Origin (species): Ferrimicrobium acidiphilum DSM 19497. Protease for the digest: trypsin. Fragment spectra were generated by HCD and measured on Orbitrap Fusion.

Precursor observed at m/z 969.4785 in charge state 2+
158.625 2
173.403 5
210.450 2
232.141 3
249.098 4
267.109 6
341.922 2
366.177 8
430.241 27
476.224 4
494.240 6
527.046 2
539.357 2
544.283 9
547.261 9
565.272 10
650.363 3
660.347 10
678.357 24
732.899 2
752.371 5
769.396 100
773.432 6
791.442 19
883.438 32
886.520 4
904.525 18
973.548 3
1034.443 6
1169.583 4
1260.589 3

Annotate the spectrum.
232.14: y2 +GR; 430.24: y4 +PT; 544.28: y5 +N; 769.40: y7 +PQ; 883.44: y8 +N; 1260.59: y11 +ILC(+47.98); 267.11: b2 +EH; 366.18: b3 +V; 494.24: b4 +Q; 565.27: b5 +A; 678.36: b6 +I; 791.44: b7 +I; 904.53: b8 +L; 752.37: y7-NH3; 249.10: b2-H2O; 476.22: b4-H2O; 547.26: b5-H2O; 660.35: b6-H2O; 773.43: b7-H2O; 886.52: b8-H2O; 650.36: a6

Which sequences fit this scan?
EHVQAIILC(+47.98)NPQNPTGR (90%)